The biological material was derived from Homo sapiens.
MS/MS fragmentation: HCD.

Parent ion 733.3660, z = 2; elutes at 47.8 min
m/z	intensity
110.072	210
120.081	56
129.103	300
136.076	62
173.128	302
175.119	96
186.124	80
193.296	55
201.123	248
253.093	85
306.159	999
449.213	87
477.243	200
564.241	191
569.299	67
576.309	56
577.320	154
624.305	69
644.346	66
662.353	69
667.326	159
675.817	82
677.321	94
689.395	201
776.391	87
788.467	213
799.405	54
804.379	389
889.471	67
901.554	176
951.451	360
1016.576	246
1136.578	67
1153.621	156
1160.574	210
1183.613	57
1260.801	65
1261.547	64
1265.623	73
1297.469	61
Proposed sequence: SLEGKFHVFDMR - 0.99
Modifications: none; Error: -0.6 ppm; Share of listed intensity explained: 55%; Cleavages seen: 7 of 11; Protein match: Dynein axonemal assembly factor 10 (DNAAF10, Q96MX6); Location: 231-242; Neutral mass: 1464.717 Da; Residues whose order the peaks leave open: S1-L2, G4-K5, V8-D10
Annotated peaks:
y2	306.16
y6	804.38
y7	951.45
a2	173.13
b2	201.12
b10	1160.57
imm H	110.07
y5	667.33
y1	175.12
int(GK)	186.12
y10	1265.62
y10-H2O++	624.31
b6	662.35
y9	1136.58
b6-H2O	644.35
imm F	120.08
b7	799.41